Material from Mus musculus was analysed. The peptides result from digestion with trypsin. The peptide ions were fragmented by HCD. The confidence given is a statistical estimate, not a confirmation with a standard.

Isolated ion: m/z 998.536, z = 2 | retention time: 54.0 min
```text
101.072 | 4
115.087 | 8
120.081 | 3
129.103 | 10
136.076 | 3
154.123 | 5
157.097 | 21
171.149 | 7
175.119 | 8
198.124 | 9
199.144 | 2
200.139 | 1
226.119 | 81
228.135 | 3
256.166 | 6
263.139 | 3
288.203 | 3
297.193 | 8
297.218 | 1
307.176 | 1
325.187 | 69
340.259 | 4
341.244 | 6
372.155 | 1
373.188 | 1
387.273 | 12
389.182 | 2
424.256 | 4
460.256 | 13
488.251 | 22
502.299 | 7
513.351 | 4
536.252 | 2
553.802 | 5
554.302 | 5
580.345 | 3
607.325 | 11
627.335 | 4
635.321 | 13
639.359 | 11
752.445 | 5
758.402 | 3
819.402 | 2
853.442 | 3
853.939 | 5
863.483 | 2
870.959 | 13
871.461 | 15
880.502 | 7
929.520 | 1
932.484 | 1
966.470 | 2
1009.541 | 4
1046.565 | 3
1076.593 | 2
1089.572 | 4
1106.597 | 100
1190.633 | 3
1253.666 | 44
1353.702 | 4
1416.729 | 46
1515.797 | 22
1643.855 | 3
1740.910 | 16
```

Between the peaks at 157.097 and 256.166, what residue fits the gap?
The step is 99.069; valine (V) has residue mass 99.068 and matches it.

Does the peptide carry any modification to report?
Yes - carbamylation on the N-terminus.

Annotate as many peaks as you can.
175.119 [y1]; 288.203 [y2]; 387.273 [y3]; 502.299 [y4]; 639.359 [y5]; 752.445 [y6]; 880.502 [y7]; 1009.541 [y8]; 1106.597 [y9]; 553.802 [y9++]; 1253.666 [y10]; 627.335 [y10++]; 1416.729 [y11]; 1515.797 [y12]; 758.402 [y12++]; 1643.855 [y13]; 1740.910 [y14]; 870.959 [y14++]; 157.097 [b1]; 256.166 [b2]; 580.345 [b5]; 863.483 [y7-NH3]; 1089.572 [y9-NH3]; 129.103 [a1]; 198.124 [PQ-CO internal]; 200.139 [QV-CO internal]; 226.119 [PQ internal]; 228.135 [QV internal]; 263.139 [VY internal]; 325.187 [VPQ internal]; 424.256 [VPQV internal]; 488.251 [PQVY internal]; 635.321 [PQVYF internal]; 101.072 [immonium Q]; 120.081 [immonium F]; 136.076 [immonium Y]; 554.302 [y9++ isotope]; 871.461 [y14++ isotope]

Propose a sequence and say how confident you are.
(carb)-LVPQVYFPEQIHDVIR
Probability correct: 0.85
Other candidates: none

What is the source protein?
Neutral cholesterol ester hydrolase 1 (Nceh1, Q8BLF1), residues 149 to 164.

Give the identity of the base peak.
The ion at m/z 1106.597 is y9, corresponding to the last 9 residues (PEQIHDVIR), charge 1+.

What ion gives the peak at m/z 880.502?
The identity of the m/z 880.502 peak is y7: the last 7 residues (QIHDVIR), charge 1+.